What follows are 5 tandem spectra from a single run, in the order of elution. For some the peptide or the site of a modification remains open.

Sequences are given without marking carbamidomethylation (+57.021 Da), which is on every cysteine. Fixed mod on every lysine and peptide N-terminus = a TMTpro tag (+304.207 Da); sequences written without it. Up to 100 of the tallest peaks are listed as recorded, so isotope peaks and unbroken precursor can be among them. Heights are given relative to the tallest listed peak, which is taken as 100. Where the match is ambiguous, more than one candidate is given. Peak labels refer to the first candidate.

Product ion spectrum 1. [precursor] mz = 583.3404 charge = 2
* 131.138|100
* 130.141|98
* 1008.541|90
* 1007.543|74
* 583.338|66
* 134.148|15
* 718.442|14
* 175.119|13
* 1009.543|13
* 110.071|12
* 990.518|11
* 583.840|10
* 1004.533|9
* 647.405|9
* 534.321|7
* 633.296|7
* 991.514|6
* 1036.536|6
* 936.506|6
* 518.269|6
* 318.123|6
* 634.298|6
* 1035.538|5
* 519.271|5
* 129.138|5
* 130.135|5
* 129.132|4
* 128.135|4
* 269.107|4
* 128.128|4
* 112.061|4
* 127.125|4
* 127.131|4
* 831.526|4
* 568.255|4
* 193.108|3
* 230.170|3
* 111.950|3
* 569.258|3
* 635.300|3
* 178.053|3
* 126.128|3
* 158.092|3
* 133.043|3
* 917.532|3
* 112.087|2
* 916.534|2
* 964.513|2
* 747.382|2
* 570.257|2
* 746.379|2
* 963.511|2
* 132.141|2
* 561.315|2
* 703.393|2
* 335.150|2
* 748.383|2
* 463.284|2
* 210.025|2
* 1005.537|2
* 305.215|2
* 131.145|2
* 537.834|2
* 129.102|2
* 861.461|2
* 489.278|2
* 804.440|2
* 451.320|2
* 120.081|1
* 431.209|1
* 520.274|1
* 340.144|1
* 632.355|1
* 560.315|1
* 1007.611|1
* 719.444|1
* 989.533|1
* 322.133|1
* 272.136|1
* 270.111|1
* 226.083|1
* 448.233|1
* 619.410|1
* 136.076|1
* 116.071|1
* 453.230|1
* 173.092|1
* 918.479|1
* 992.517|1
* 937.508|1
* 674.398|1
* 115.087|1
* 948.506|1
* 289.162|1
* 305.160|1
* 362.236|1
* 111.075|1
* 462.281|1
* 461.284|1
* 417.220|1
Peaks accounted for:
reporter ion	131.138
reporter ion	130.141
precursor(2+)	583.338
reporter ion	134.148
b5	718.442
y1	175.119
precursor(2+) M+1	583.840
b4	647.405
b3	534.321
y2-NH3	318.123
reporter ion	129.138
reporter ion	130.135
reporter ion	129.132
reporter ion	128.135
reporter ion	128.128
reporter ion	127.125
reporter ion	127.131
b6	831.526
reporter ion	126.128
y1-NH3	158.092
imm C(cam)	133.043
imm R-NH3	112.087
reporter ion	132.141
y6	703.393
y2	335.150
b2	463.284
cleaved tag	305.215
reporter ion	131.145
y7	804.440
y3-NH3	431.209
y5	632.355
b5 M+1	719.444
y3	448.233
a4	619.410
b1	362.236
Top hit: GTAIAICR
Confidence in the match: secure, 99%
Calculated mass: 1164.6610 Da
Error: +4.5 ppm
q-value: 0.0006
Order not shown by the fragments: none

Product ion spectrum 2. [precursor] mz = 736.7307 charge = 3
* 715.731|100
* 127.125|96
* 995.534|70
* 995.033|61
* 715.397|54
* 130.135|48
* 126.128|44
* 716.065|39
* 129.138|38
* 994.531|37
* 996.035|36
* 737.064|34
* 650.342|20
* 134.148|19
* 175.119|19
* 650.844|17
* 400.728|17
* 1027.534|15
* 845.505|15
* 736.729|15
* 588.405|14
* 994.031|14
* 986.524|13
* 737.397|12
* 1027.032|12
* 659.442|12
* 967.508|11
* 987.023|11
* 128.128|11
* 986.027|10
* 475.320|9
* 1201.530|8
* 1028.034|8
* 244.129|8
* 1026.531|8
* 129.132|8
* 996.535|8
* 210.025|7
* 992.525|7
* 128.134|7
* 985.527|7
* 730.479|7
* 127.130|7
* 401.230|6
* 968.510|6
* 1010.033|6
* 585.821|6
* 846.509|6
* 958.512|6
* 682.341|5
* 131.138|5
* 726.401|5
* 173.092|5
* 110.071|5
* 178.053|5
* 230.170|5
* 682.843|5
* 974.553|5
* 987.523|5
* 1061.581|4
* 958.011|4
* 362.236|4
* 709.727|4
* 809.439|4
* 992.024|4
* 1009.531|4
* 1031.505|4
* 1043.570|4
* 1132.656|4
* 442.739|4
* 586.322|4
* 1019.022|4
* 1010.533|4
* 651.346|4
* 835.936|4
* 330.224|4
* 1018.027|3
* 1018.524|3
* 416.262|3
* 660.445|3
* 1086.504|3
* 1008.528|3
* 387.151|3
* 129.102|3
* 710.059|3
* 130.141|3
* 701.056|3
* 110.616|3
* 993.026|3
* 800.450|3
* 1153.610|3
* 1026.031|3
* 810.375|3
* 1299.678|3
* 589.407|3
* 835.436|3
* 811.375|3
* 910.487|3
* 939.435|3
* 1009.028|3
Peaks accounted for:
precursor-CH4SO(3+) M+1	715.731
reporter ion	127.125
precursor-CH4SO(3+)	715.397
reporter ion	130.135
reporter ion	126.128
precursor-CH4SO(3+) M+2	716.065
reporter ion	129.138
precursor(3+) M+1	737.064
y12-CH4SO(2+)	650.342
reporter ion	134.148
y1	175.119
y12-CH4SO(2+) M+1	650.844
b6	845.505
precursor(3+)	736.729
b3	588.405
precursor(3+) M+2	737.397
b4	659.442
reporter ion	128.128
b2	475.320
reporter ion	129.132
reporter ion	128.134
b5	730.479
reporter ion	127.130
b17-H2O(2+) M+3	1010.033
b6 M+1	846.509
y12(2+)	682.341
reporter ion	131.138
y6-NH3	726.401
y12(2+) M+1	682.843
b7	974.553
b8	1061.581
b1	362.236
b17-H2O(2+) M+2	1009.531
y9-NH3	1031.505
b8-H2O	1043.570
y12-CH4SO(2+) M+2	651.346
y3	416.262
b4 M+1	660.445
b17-H2O(2+)	1008.528
reporter ion	130.141
y12-CH4SO	1299.678
b3 M+1	589.407
b17-H2O(2+) M+1	1009.028
Top hit: GILAADESVGTM(+15.99)GNRLQR
Confidence in the match: secure, 99%
Calculated mass: 2207.1653 Da
Error: +2.2 ppm
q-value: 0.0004
Order not shown by the fragments: V9-R15, L16-Q17

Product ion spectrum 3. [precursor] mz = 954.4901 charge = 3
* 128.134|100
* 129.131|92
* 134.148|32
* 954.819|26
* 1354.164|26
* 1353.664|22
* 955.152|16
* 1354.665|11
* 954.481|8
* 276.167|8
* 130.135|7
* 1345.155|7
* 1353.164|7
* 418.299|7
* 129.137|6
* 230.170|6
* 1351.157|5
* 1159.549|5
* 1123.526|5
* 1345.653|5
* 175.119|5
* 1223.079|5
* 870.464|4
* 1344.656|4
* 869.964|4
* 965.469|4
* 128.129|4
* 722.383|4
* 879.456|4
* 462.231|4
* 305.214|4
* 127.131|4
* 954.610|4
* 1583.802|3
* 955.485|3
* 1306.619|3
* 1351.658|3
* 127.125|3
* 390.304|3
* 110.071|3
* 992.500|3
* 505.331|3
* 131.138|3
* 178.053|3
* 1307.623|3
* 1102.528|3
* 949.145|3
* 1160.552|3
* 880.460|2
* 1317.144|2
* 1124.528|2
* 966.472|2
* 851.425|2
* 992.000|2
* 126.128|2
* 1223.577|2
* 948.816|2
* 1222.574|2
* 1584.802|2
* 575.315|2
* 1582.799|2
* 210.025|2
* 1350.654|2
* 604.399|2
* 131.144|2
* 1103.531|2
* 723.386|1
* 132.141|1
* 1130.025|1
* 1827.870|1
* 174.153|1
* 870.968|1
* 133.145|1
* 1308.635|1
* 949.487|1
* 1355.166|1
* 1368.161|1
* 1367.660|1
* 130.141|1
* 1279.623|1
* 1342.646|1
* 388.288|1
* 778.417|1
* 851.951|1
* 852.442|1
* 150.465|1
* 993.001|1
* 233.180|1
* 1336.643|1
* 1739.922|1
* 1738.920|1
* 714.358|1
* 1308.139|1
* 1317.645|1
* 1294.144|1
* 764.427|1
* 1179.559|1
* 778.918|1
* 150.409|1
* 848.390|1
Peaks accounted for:
reporter ion	128.134
reporter ion	129.131
reporter ion	134.148
precursor(3+)	954.481
y2	276.167
reporter ion	130.135
b1	418.299
reporter ion	129.137
y10	1159.549
b7	1123.526
y1	175.119
y18(2+) M+1	1223.079
y12(2+) M+1	870.464
y12(2+)	869.964
y8	965.469
reporter ion	128.129
y6	722.383
b5	879.456
y4	462.231
cleaved tag	305.214
reporter ion	127.131
y11	1306.619
reporter ion	127.125
a1	390.304
imm H	110.071
y14(2+) M+1	992.500
b2	505.331
reporter ion	131.138
y11 M+1	1307.623
y9	1102.528
precursor-NH3(3+) M+1	949.145
y10 M+1	1160.552
b5 M+1	880.460
b7 M+1	1124.528
y8 M+1	966.472
y7	851.425
y14(2+)	992.000
reporter ion	126.128
y18(2+) M+2	1223.577
precursor-NH3(3+)	948.816
y18(2+)	1222.574
y5	575.315
b3	604.399
reporter ion	131.144
y9 M+1	1103.531
y6 M+1	723.386
reporter ion	132.141
y12(2+) M+2	870.968
reporter ion	133.145
y11 M+2	1308.635
precursor-NH3(3+) M+2	949.487
reporter ion	130.141
b8(2+)	778.417
b9(2+)	851.951
y14(2+) M+2	993.001
y12 M+1	1739.922
y12	1738.920
b4	764.427
b8(2+) M+1	778.918
Top hit: ISVCDEDKFGHNEFIGETR
Confidence in the match: secure, 99%
Calculated mass: 2860.4311 Da
Error: +6.1 ppm
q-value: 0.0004
Order not shown by the fragments: E6-D7, G16-E17

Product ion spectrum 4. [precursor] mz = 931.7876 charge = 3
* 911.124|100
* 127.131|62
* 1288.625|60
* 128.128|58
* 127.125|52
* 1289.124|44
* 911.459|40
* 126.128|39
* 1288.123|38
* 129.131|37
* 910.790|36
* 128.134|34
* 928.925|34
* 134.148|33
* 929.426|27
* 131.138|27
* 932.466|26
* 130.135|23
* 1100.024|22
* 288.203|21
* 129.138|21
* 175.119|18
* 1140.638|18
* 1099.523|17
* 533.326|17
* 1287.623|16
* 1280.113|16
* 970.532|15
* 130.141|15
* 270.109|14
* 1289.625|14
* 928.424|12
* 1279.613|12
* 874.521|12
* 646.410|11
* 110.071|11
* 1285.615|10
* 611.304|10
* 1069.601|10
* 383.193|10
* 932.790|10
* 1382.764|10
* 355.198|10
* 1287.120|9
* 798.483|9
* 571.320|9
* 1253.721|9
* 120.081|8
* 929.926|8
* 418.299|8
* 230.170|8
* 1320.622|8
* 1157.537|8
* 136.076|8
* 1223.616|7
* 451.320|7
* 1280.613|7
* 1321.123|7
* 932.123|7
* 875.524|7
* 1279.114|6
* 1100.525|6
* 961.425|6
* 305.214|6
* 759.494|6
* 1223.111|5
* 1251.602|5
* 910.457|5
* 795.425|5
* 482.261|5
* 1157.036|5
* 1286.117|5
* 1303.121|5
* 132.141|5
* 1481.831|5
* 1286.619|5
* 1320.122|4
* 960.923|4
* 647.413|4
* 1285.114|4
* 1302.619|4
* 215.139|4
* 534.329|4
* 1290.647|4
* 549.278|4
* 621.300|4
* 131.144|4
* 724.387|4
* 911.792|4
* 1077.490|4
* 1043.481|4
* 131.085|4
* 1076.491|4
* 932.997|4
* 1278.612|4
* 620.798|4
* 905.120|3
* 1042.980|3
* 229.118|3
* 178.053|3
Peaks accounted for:
reporter ion	127.131
reporter ion	128.128
reporter ion	127.125
reporter ion	126.128
reporter ion	129.131
reporter ion	128.134
reporter ion	134.148
reporter ion	131.138
reporter ion	130.135
reporter ion	129.138
y1	175.119
b2	533.326
reporter ion	130.141
b5	874.521
b3	646.410
imm F	120.081
b1	418.299
imm Y	136.076
b5 M+1	875.524
cleaved tag	305.214
b4	759.494
precursor-CH4SO(3+)	910.457
reporter ion	132.141
b3 M+1	647.413
b2 M+1	534.329
reporter ion	131.144
Top hit: LDILDTAGQEEFGAM(+15.99)REQYMR
Confidence in the match: uncertain, 50%
Also possible: LDILDTAGQEEFGAMREQYM(+15.99)R (uncertain, 40%)

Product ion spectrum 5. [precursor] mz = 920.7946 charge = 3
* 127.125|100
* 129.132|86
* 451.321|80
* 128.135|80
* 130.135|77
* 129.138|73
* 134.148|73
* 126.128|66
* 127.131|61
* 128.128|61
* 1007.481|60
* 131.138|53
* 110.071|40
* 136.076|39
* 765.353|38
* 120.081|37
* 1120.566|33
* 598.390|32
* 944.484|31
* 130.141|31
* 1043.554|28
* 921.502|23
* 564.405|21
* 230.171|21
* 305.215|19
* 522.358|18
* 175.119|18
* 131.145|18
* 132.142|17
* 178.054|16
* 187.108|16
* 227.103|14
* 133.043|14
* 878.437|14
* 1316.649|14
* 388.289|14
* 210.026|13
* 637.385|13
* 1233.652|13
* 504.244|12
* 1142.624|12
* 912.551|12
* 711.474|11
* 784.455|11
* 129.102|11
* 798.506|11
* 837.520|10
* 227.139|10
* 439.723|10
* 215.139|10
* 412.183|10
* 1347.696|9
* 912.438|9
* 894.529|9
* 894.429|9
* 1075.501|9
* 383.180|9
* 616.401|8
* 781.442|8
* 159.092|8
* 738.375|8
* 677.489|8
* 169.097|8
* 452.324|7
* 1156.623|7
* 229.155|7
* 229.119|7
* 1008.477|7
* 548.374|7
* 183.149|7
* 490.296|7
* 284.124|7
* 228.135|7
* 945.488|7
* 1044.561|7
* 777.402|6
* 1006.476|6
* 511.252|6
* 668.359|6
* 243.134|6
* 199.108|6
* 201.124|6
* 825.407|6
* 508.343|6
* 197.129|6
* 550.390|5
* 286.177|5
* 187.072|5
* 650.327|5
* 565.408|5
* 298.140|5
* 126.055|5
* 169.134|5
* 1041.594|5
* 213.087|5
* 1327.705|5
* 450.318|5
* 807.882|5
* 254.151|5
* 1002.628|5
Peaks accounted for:
reporter ion	127.125
reporter ion	129.132
y1	451.321
reporter ion	128.135
reporter ion	130.135
reporter ion	129.138
reporter ion	134.148
reporter ion	126.128
reporter ion	127.131
reporter ion	128.128
reporter ion	131.138
imm Y	136.076
imm F	120.081
reporter ion	130.141
y2	564.405
cleaved tag	305.215
reporter ion	131.145
reporter ion	132.142
imm C(cam)	133.043
y4	837.520
b6	912.438
b6-H2O	894.429
b7	1075.501
b4	738.375
y3	677.489
y1 M+1	452.324
b5	825.407
y2 M+1	565.408
Top hit: NDGFSSYLDEDVNYCILK
Confidence in the match: secure, 99%
Calculated mass: 2759.3609 Da
Error: +0.4 ppm
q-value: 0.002
Order not shown by the fragments: N1-F4, L8-Y14

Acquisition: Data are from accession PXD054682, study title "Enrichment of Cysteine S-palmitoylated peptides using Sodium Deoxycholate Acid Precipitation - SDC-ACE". Species in the dataset: Acyrthosiphon pisum and Mus musculus. Carbonate membrane enrichment, NEM blocking of free cysteines, Lys-C/trypsin digestion, TMTpro labelling, SDC acid precipitation, DTT de-palmitoylation and iodoacetamide alkylation, high-pH RP fractionation into 20 fractions; nanoLC C18, Orbitrap Exploris 480, HCD. Experimental condition: material: tissue membrane protein fraction (pooled TMT mix of six tissues); tmt channels: kidney, heart, brain, liver, brown adipose tissue, white adipose tissue (2 replicates each), tissue mixture; extract: SDC-ACE enriched de-palmitoylated peptides; method: TMTpro labelling, high pH RP fractionation, Orbitrap Exploris 480, HCD; fraction: high pH fraction 04. Digestion: trypsin. Fragmentation mode: HCD.